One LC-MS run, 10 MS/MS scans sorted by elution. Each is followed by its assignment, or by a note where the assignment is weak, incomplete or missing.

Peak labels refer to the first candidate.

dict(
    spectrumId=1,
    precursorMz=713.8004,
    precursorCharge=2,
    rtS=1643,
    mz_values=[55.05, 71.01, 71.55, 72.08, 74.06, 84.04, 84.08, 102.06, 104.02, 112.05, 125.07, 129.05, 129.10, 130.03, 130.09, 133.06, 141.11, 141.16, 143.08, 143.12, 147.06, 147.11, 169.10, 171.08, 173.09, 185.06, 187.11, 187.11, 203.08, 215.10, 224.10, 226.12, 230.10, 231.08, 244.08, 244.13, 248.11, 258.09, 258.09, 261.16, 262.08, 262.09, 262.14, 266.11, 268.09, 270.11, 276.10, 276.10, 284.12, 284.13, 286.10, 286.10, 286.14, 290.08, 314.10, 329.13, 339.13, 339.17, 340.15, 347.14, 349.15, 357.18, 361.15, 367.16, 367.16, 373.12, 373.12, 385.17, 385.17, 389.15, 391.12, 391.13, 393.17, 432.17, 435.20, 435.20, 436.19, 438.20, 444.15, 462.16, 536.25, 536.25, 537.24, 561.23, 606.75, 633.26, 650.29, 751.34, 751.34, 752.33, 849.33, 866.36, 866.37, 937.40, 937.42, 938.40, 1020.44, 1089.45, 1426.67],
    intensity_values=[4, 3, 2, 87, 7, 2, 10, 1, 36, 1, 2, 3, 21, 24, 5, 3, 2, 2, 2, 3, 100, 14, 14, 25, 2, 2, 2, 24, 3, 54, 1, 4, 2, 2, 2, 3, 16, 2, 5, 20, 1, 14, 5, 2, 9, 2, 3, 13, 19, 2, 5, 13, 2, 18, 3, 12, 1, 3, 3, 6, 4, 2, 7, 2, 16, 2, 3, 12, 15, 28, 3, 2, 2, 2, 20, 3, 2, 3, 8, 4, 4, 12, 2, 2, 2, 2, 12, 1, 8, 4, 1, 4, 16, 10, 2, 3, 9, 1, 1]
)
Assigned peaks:
72.08 Imm-V
74.06 Imm-T
84.08 Imm-K-NH3
129.10 y1-H2O
130.09 y1-NH3
147.11 y1
187.11 a2
215.10 b2
244.13 y2-NH3
261.16 y2
329.13 internal C[Propionamide]TA-H2O
347.14 internal C[Propionamide]TA
361.15 a3
373.12 internal DC[Propionamide]T-H2O
389.15 b3
391.13 internal DC[Propionamide]T
432.17 internal N[Deamidated]TNT
435.20 y3
462.16 internal DC[Propionamide]TA
536.25 y4
561.23 b5
606.75 y10^2+
633.26 y5-NH3
650.29 y5
751.34 y6
866.37 y7
937.40 y8
1020.44 y9-H2O
Potential peptides:
* VDC[Propionamide]TAN[Deamidated]TNTC[Propionamide]NK (0.90)
Molecular formula: C54H91N17O24S2
Explained intensity: 43%
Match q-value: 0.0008
Neutral mass: 1425.586 Da

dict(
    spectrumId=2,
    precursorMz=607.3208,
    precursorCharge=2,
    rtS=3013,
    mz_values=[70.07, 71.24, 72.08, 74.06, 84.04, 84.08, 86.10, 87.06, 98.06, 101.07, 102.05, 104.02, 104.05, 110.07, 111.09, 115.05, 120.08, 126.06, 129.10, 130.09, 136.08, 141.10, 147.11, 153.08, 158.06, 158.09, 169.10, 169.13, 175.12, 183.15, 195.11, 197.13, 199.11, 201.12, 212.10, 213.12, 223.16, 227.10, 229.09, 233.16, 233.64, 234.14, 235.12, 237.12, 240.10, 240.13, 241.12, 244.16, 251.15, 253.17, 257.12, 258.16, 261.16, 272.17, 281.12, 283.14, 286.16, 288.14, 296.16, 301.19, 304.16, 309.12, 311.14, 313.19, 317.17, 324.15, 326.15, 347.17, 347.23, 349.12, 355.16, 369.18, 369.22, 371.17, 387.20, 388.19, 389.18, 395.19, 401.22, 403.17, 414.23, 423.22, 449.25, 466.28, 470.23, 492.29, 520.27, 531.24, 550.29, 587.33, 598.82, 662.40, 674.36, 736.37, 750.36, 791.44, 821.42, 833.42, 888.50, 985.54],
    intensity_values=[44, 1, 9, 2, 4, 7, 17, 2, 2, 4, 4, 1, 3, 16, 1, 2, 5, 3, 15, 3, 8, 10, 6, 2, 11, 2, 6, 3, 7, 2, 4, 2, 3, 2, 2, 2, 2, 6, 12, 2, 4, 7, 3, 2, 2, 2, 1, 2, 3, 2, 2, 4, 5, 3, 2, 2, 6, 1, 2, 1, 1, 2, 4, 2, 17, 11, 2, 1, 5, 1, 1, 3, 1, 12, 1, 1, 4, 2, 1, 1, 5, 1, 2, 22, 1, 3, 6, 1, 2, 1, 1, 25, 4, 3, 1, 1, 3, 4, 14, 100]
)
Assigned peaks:
70.07 Imm-P
72.08 Imm-V
84.04 Imm-E-H2O
87.06 Imm-N
102.05 Imm-E
141.10 internal AP-CO
158.06 b1
158.09 y1-NH3
169.10 internal AP
169.13 internal PV-CO
175.12 y1
195.11 internal PP
197.13 internal PV
199.11 internal PE-CO
227.10 internal PE
229.09 b2
272.17 y2
309.12 b3-NH3
324.15 internal PPE
326.15 b3
369.22 y3
395.19 internal APPE
423.22 internal PEPV
449.25 y4-NH3
466.28 y4
520.27 internal PPEPV
662.40 y6
791.44 y7
888.50 y8
985.54 y9
Potential peptides:
* [Carbamyl]-NAPPEPVPPPR (0.85)
* other (0.15)
Molecular formula: C54H84N16O16
Explained intensity: 56%
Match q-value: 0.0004
Neutral mass: 1212.627 Da

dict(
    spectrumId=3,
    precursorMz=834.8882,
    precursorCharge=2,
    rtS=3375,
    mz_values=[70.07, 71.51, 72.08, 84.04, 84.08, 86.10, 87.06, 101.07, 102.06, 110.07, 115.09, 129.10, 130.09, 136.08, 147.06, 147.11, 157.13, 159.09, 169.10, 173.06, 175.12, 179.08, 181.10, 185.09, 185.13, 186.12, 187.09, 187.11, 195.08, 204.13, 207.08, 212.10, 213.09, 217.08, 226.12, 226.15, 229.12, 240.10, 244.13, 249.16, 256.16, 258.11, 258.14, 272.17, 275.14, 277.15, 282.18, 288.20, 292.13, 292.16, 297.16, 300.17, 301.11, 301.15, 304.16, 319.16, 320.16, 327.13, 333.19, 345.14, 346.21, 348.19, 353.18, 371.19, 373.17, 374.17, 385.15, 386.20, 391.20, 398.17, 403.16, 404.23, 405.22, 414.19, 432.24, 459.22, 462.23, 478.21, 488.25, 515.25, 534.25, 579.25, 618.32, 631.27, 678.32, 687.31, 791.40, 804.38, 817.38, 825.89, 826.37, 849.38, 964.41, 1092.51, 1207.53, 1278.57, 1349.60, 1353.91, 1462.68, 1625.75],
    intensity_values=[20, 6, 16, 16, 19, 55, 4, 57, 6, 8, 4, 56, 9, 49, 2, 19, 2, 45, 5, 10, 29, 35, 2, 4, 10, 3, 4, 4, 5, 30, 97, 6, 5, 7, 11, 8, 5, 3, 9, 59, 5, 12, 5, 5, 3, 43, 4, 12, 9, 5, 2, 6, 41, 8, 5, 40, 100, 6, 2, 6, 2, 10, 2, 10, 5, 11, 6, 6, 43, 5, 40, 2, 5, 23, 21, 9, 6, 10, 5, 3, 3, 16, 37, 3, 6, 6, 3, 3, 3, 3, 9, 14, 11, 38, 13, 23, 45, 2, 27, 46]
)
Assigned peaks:
72.08 Imm-V
84.04 Imm-E-H2O
84.08 Imm-K-NH3
86.10 Imm-L/I
87.06 Imm-N
102.06 Imm-E
136.08 Imm-Y
157.13 internal LA-CO
173.06 internal DG
175.12 y1
179.08 a1
185.13 internal LA
207.08 b1
244.13 internal DK
256.16 internal LAA
258.11 internal AAD
292.16 a2
301.15 internal KDG
304.16 y2
320.16 b2
371.19 internal LAAD
386.20 internal AADK
391.20 b3
462.23 b4
478.21 y3
579.25 y4
631.27 y11-NH3^2+
678.32 y5
826.37 precursor-NH3^2+
849.38 y7
964.41 y8
1092.51 y9
1207.53 y10
1278.57 y11
1349.60 y12
1462.68 y13
Potential peptides:
* [Carbamyl]-YLAADKDGNVTC[Propionamide]ER (0.90)
Molecular formula: C68H109N21O26S
Explained intensity: 48%
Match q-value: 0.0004
Neutral mass: 1667.762 Da

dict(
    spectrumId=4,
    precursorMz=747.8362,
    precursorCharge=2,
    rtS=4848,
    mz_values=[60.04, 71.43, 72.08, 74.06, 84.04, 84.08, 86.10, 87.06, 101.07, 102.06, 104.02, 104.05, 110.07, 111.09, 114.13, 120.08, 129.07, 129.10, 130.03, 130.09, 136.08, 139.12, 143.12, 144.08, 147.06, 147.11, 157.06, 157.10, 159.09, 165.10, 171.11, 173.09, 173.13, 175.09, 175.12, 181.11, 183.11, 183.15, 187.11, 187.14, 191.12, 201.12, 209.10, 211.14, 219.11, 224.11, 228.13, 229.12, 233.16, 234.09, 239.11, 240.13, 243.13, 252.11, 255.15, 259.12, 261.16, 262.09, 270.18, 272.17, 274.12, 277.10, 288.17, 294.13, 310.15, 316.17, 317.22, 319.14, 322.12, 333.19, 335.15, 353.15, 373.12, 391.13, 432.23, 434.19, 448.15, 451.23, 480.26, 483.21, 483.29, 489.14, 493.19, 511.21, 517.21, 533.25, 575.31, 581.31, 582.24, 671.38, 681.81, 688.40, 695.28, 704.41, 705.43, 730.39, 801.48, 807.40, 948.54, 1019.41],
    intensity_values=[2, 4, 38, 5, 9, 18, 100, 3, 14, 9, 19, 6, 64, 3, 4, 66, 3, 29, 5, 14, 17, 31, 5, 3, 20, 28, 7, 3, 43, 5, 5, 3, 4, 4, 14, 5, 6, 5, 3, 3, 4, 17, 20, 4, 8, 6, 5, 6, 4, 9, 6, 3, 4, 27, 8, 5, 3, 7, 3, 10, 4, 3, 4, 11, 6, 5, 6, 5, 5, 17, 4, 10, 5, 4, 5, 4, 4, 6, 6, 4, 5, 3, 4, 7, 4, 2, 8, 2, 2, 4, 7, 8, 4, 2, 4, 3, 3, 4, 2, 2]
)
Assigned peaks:
72.08 Imm-V
74.06 Imm-T
84.08 Imm-K-NH3
87.06 a1
104.05 Imm-M
110.07 Imm-H
120.08 Imm-F
129.10 y1-H2O
130.09 y1-NH3
147.11 y1
159.09 Imm-W
224.11 a2
252.11 b2
316.17 y2-NH3
333.19 y2
335.15 b3-H2O
353.15 b3
480.26 y3
581.31 y4
681.81 y11-H2O^2+
Potential peptides:
* [Carbamyl]-AHTMTDDVTFWK (0.85)
* other (0.15)
Molecular formula: C66H95N17O21S
Explained intensity: 40%
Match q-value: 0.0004
Neutral mass: 1493.658 Da

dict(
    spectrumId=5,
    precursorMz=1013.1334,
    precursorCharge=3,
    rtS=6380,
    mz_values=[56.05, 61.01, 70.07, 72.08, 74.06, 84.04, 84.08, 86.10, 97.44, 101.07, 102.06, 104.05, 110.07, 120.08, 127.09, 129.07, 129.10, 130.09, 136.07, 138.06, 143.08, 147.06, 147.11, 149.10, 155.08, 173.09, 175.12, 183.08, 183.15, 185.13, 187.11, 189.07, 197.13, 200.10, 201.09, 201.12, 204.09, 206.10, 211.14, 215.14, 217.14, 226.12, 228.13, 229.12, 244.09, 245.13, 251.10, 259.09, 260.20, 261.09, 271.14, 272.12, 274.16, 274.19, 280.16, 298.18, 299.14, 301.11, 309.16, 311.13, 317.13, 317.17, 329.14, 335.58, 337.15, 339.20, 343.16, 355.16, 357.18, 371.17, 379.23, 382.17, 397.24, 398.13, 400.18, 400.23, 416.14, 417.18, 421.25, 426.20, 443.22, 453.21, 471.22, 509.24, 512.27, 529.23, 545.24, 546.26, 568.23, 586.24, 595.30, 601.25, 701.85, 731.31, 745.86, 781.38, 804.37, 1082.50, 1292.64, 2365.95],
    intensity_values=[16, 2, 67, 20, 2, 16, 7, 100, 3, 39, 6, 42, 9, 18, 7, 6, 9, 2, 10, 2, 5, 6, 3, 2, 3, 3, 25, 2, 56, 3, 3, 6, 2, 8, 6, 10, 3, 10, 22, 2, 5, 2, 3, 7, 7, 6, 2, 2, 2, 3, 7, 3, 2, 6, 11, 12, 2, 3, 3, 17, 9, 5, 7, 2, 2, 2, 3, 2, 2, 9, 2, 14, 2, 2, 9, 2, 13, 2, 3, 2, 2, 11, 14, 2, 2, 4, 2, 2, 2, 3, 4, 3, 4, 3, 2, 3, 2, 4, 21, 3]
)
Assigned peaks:
70.07 Imm-P
72.08 Imm-V
84.04 Imm-E-H2O
86.10 Imm-L/I
101.07 Imm-Q
102.06 a1
104.05 Imm-M
120.08 Imm-F
143.08 internal AA
173.09 a2
175.12 y1
183.08 b2-H2O
183.15 internal PI-CO
187.11 internal SV
189.07 internal MG
200.10 internal AQ
201.09 b2
201.12 internal IS
211.14 internal PI
217.14 internal LM-CO
226.12 internal QP
229.12 internal LN[Deamidated]
244.09 internal QD
245.13 internal LM
261.09 internal ME
271.14 internal AQA
274.19 y2
280.16 internal PIS-H2O
298.18 internal PIS
301.11 internal N[Deamidated]GQ
311.13 b3-H2O
317.13 internal MGQ
329.14 b3
339.20 internal QPI
343.16 internal GLN[Deamidated]G
357.18 internal QDL
382.17 b4-H2O
397.24 internal PISV
400.18 b4
416.14 internal N[Deamidated]GQD
417.18 internal DLMG
421.25 y3
443.22 a5
453.21 b5-H2O
471.22 b5
512.27 internal PISVD
595.30 y4
701.85 y11-H2O^2+
731.31 b7
781.38 y5
1082.50 y8
1292.64 y10
Potential peptides:
* EAQAAMEGLN[Deamidated]GQDLMGQPISVDWC[Propionamide]FVR (0.85)
* other (0.15)
Molecular formula: C130H201N35O43S3
Explained intensity: 79%
Neutral mass: 3036.378 Da

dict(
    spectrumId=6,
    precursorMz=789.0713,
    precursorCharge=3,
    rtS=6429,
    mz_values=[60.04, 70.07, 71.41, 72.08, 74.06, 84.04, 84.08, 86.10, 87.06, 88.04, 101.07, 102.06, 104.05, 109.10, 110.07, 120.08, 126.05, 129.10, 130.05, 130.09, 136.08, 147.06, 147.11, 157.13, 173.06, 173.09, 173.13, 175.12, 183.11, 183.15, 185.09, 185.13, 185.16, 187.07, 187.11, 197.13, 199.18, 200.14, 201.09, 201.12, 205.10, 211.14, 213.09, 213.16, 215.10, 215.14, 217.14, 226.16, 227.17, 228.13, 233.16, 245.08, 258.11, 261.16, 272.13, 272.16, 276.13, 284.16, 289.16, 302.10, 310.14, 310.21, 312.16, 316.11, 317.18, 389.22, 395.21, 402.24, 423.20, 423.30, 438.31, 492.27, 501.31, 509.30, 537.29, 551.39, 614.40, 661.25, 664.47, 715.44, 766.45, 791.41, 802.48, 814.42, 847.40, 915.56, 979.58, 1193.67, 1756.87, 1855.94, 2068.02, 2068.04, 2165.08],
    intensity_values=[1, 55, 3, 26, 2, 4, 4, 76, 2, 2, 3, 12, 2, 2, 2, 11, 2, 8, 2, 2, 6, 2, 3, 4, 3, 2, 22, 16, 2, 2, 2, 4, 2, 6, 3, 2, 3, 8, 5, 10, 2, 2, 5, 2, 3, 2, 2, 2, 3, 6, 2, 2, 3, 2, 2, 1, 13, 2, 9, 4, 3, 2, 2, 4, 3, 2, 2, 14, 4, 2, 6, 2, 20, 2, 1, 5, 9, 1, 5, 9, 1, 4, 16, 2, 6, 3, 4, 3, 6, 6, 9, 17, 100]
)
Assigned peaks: no ion series assigned
Potential peptides: no reliable match
Neutral mass: 2364.192 Da

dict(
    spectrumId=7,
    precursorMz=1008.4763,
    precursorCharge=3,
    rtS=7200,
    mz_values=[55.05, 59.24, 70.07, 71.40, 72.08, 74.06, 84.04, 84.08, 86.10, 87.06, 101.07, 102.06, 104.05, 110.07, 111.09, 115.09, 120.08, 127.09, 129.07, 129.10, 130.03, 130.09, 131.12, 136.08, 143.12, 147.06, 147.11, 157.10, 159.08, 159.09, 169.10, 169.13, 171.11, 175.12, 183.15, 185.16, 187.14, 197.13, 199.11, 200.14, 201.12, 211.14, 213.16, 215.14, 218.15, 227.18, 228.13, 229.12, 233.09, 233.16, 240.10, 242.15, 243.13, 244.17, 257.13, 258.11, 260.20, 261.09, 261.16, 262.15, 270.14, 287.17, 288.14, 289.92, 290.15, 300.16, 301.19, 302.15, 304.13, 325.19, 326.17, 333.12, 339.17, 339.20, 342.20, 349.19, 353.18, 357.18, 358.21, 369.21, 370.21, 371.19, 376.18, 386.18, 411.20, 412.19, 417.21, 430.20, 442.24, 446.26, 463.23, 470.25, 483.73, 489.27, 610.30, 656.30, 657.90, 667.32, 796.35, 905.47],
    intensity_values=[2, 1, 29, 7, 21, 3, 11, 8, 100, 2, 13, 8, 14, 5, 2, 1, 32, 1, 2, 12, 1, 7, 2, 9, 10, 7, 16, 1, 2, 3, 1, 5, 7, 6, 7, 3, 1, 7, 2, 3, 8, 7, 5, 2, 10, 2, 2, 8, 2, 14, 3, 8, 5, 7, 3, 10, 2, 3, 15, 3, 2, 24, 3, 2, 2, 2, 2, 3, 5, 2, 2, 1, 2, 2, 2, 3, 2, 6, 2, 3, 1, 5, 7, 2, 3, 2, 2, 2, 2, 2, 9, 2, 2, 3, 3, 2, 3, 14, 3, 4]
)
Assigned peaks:
72.08 Imm-V
74.06 y1^2+
84.04 Imm-E-H2O
84.08 Imm-K-NH3
86.10 Imm-L/I
87.06 Imm-N
101.07 Imm-Q
102.06 Imm-E
104.05 Imm-M
120.08 Imm-F
129.10 y1-H2O
130.09 y1-NH3
147.11 y1
200.14 y2-H2O
201.12 a2
218.15 y2
229.12 b2
300.16 internal LGE
339.17 internal QEV-H2O
342.20 b3
349.19 y3
353.18 internal EQL-H2O
357.18 internal QEV
371.19 internal EQL
463.23 y4
610.30 y5
667.32 y6
796.35 y7
Potential peptides:
* LDLNGNTLGEEGC[Propionamide]EQLQEVLEGFNMAK selected as M+1 (0.80)
* LDLN[Deamidated]GNTLGEEGC[Propionamide]EQLQEVLEGFNMAK (0.10)
* other (0.10)
The extra dalton could be deamidation or an isotope peak.
Neutral mass: 3022.407 Da (M+1 peak)

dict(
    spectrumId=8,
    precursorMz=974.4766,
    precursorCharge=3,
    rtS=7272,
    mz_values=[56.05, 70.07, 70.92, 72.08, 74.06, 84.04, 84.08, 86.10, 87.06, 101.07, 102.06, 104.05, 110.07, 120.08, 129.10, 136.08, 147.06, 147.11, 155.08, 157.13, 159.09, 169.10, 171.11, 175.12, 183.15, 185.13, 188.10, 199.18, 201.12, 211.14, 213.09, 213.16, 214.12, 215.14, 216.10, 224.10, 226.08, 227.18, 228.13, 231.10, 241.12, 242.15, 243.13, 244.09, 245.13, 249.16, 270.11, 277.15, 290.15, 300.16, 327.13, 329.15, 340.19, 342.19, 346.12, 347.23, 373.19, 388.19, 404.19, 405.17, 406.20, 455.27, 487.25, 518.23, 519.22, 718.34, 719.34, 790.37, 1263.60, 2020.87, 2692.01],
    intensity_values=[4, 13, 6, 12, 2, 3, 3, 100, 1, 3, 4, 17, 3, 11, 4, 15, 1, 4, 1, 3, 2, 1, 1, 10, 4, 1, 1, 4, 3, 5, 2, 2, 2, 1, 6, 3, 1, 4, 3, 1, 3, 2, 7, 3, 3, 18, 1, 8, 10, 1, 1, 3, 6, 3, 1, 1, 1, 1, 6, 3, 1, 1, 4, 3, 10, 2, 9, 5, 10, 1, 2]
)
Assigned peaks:
70.07 Imm-P
74.06 Imm-T
84.04 Imm-E-H2O
86.10 Imm-L/I
87.06 Imm-N
102.06 Imm-E
104.05 Imm-M
136.08 Imm-Y
157.13 internal LA-CO
175.12 y1
183.15 internal PI-CO
185.13 internal LA
188.10 internal NT-CO
199.18 internal IL-CO
201.12 internal SL
211.14 internal PI
213.09 internal TE-H2O
215.14 internal LE-CO
216.10 internal NT
226.08 internal EN-H2O
227.18 internal IL
228.13 internal LN
231.10 internal TE
243.13 internal LE
244.09 internal EN
245.13 internal IM
249.16 a2
277.15 b2
290.15 y2
300.16 internal DLA
340.19 internal EPI
346.12 internal TED
388.19 b3-H2O
405.17 y3
406.20 b3
455.27 internal PIMI
519.22 y4
719.34 y6
790.37 y7
Potential peptides:
* YLENTEEPIMILLNTEDLASLNN[Deamidated]DR (0.50)
* YLENTEEPIMILLNTEDLASLN[Deamidated]NDR (0.35)
Too few site-determining ions to place the modification firmly.
Neutral mass: 2920.408 Da

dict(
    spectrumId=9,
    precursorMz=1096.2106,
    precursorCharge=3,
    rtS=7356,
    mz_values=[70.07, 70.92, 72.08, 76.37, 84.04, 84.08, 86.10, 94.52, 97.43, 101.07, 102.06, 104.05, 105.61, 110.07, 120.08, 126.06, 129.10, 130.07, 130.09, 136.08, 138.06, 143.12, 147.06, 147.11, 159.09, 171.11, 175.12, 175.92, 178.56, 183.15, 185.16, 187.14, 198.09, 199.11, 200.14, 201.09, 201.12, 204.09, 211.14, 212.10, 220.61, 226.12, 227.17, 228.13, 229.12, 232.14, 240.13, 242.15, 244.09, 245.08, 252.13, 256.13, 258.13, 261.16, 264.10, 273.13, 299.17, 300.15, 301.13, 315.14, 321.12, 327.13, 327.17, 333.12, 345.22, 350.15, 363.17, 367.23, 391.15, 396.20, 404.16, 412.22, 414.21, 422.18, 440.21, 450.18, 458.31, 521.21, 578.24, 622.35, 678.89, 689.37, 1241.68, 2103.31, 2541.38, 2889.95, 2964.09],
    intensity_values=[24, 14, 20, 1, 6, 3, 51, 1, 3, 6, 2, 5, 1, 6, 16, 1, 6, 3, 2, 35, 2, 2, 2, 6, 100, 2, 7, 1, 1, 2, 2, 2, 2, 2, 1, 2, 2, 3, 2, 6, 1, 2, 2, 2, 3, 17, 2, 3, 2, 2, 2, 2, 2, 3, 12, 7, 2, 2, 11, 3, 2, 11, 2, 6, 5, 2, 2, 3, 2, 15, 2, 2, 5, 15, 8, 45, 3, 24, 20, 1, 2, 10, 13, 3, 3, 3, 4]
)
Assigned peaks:
70.07 Imm-P
84.04 Imm-E-H2O
86.10 Imm-L/I
101.07 Imm-Q
102.06 Imm-E
110.07 Imm-H
136.08 Imm-Y
143.12 internal GL-CO
159.09 Imm-W
171.11 internal GL
175.12 y1
183.15 internal IP-CO
201.12 internal LD-CO
211.14 internal IP
212.10 internal PN
227.17 internal LI
229.12 internal LD
232.14 y2
242.15 internal AGL
258.13 internal WA
264.10 b2
315.14 internal WAG
327.13 internal PND
345.22 y3
350.15 internal YW
422.18 a3
440.21 internal IPND
450.18 b3
458.31 y4
521.21 b4
578.24 b5
689.37 y6
1241.68 y11
Potential peptides:
* [Carbamyl]-GYWAGLDASAQTTSHELTIPNDLIGC[Propionamide]IIGR (0.40)
* other (0.60)
Neutral mass: 3285.610 Da

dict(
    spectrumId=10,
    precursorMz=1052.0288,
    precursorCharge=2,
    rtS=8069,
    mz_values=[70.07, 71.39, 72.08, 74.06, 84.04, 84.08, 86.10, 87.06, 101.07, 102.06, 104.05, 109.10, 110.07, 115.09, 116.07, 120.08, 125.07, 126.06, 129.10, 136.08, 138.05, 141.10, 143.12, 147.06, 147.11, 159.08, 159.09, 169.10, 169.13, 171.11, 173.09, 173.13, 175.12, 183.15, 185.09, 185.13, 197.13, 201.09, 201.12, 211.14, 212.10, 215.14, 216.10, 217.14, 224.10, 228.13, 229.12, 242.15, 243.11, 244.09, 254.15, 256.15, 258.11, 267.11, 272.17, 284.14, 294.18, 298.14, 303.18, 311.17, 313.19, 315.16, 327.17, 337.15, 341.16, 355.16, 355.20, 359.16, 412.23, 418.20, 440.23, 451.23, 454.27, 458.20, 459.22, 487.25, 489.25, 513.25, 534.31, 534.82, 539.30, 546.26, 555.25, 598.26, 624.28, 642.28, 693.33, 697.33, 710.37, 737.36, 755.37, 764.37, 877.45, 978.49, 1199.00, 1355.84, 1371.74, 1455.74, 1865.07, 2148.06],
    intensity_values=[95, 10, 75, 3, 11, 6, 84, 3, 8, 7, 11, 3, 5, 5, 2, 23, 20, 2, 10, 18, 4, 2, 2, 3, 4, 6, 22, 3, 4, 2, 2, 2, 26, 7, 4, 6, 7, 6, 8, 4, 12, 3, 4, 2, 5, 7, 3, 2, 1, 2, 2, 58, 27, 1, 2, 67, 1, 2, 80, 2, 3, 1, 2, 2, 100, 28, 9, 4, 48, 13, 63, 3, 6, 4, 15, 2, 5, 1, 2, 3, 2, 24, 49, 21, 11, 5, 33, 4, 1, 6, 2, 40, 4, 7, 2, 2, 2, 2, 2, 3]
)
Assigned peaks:
70.07 Imm-P
72.08 Imm-V
74.06 Imm-T
84.04 Imm-Q-NH3
86.10 Imm-L/I
101.07 Imm-Q
120.08 Imm-F
159.09 Imm-W
169.13 internal VP-CO
173.13 internal SL-CO
175.12 y1
185.13 internal LA
197.13 internal VP
201.12 internal SL
215.14 internal IT
216.10 internal QD-CO
244.09 internal QD
256.15 internal PW-CO
258.11 b2
284.14 internal PW
303.18 y2
327.17 a3
337.15 b3-H2O
341.16 internal PWG
355.16 b3
359.16 internal GVDS
418.20 y3
440.23 internal VPWG
458.20 internal WGVD
546.26 y4
555.25 internal PWGVD
598.26 b5
642.28 internal PWGVDS
693.33 y5
697.33 b6
764.37 y6
877.45 y7
978.49 y8
Potential peptides:
* [Carbamyl]-DVPWGVDSLITLAFQDQR (0.90)
Molecular formula: C94H143N25O30
Explained intensity: 76%
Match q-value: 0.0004
Neutral mass: 2102.043 Da

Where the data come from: The material is from Homo sapiens. Sample conditions: strain: SH-SY5Y; material: cell lysate tryptic digest (pooled, untreated cells); treatment: none (unconverted control digest); dose: none. The peptides result from digestion with trypsin. Instrument = Q Exactive.